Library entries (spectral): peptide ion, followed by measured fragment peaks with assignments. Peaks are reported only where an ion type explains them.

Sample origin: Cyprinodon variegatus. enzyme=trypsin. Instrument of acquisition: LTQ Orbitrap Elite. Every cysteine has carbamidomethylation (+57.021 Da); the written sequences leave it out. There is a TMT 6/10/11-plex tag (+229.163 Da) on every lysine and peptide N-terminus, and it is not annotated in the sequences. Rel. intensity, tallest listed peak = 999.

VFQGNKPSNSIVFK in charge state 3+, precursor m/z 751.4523
120.081/53 = imm F
230.170/999 = tag ion
301.244/130 = a1+
329.239/211 = b1+
376.275/153 = y1+
476.307/80 = b2+
523.344/152 = y2+
566.848/66 = b6++
576.370/65 = a3+
622.412/109 = y3+
715.911/106 = b9++
775.426/110 = b5+
822.527/67 = y5+
1120.658/158 = y8+
1517.851/251 = b10+
Confidence: secure, 99%

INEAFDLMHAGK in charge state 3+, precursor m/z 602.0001
102.055/15 = imm E
104.053/78 = imm M
110.071/585 = imm H
120.081/149 = imm F
181.109/65 = internal-HA-CO
209.104/74 = internal-HA
230.170/314 = tag ion
241.112/26 = internal-MH-CO
244.093/44 = internal-NE
263.103/53 = internal-FD
269.107/46 = internal-MH
315.131/35 = internal-NEA
315.260/90 = a1+
334.141/16 = internal-AFD
340.145/15 = internal-MHA
343.255/120 = b1+
376.276/133 = y1+
433.297/447 = y2+
457.298/105 = b2+
504.335/697 = y3+
558.345/97 = a3+
586.341/364 = b3+
629.382/55 = a4+
641.394/403 = y4+
657.378/419 = b4+
772.435/63 = y5+
776.451/32 = a5+
804.447/81 = b5+
902.444/17 = b6-NH3+
919.473/999 = b6+
1000.543/13 = y7+
1004.557/25 = a7+
1032.556/206 = b7+
1163.600/54 = b8+
Confidence: secure, 99%

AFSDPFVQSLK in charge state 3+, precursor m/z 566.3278
120.081/182 = imm F
230.171/239 = tag ion
273.213/44 = a1+
301.208/134 = b1+
376.276/244 = y1+
448.275/60 = b2+
489.359/99 = y2+
517.297/100 = b3-H2O+
535.308/73 = b3+
558.380/65 = y3-H2O+
576.392/100 = y3+
650.334/999 = b4+
687.419/93 = y4-NH3+
747.392/56 = b5+
866.461/120 = a6+
894.453/170 = b6+
Confidence: secure, 99%

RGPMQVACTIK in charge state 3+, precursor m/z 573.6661
101.071/72 = imm Q
133.043/101 = imm C(cam)
222.150/55 = b2++
230.170/585 = tag ion
336.197/60 = b4++
376.275/474 = y1+
426.269/65 = b2-NH3+
449.761/100 = b6++
489.360/169 = y2+
590.410/171 = y3+
654.359/110 = b4-NH3+
671.386/85 = b4+
750.438/201 = y4+
771.449/464 = a5+
782.422/90 = b5-NH3+
799.446/999 = b5+
821.475/117 = y5+
Confidence: secure, 99%

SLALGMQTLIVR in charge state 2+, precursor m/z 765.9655
104.053/158 = imm M
175.119/662 = y1+
230.170/915 = tag ion
257.161/209 = y2-NH3+
289.207/200 = a1+
317.127/98 = internal-GMQ
317.202/470 = b1+
402.292/145 = a2+
430.286/329 = b2+
473.330/199 = a3+
501.323/419 = b3+
515.810/95 = y9++
601.403/90 = y5+
614.408/486 = b4+
671.430/999 = b5+
774.473/90 = a6+
802.472/333 = b6+
917.524/192 = y8+
930.526/185 = b7+
1030.600/142 = y9+
1530.924/789 = precursor+
Confidence: secure, 99%